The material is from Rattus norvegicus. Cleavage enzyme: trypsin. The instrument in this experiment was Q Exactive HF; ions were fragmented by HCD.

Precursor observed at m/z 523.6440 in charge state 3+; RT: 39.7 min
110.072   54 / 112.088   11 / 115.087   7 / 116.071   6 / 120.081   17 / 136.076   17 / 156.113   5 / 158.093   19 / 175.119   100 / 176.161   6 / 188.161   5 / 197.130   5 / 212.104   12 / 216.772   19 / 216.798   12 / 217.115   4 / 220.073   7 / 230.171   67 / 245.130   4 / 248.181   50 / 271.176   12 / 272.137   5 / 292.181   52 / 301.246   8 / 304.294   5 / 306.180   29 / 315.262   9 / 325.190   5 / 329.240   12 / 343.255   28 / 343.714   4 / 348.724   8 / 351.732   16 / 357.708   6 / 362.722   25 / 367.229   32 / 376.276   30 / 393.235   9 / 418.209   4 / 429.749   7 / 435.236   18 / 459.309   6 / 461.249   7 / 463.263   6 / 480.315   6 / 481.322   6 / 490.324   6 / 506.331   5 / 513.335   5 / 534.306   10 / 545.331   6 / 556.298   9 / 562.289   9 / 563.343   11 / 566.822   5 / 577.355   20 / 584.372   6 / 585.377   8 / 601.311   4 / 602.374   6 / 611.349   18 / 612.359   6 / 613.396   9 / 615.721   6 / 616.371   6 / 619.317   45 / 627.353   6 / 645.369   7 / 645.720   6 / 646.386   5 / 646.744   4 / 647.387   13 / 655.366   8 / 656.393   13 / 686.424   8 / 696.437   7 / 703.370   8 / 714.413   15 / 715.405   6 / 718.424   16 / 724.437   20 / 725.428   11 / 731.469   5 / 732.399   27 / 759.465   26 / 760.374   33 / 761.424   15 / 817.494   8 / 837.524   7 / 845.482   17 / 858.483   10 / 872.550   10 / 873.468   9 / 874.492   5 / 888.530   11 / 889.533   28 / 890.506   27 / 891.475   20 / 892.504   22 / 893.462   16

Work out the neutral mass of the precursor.
It is 1567.910 Da, since (m/z − 1.00728) × 3 gives that value.

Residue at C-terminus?
The residue is arginine (R).

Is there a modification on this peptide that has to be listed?
Affirmative: a TMT 6/10/11-plex tag on the N-terminus.

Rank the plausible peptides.
(tmt)-HPFLLLGTTANR, 99%

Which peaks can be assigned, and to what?
175.119 → y1 +R
461.249 → y4 +TAN
562.289 → y5 +T
619.317 → y6 +G
732.399 → y7 +L
845.482 → y8 +L
367.229 → b1 +(tmt)-H
611.349 → b3 +PF
306.180 → b3 2+
724.437 → b4 +L
362.722 → b4 2+
837.524 → b5 +L
158.093 → y1-NH3
272.137 → y2-NH3
601.311 → y6-H2O
696.437 → a4
110.072 → Imm-H
112.088 → Imm-R-NH3
120.081 → Imm-F
230.171 → cleaved tag

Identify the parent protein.
Mannose-1-phosphate guanylyltransferase regulatory subunit alpha (Gmppa, Q5XIC1), residues 135 to 146.

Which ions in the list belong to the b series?
b1, b3, b4 and b5.

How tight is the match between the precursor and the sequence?
Calc. m/z 523.6419, error +4.1 ppm.

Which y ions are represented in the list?
y1, y4, y5, y6, y7 and y8.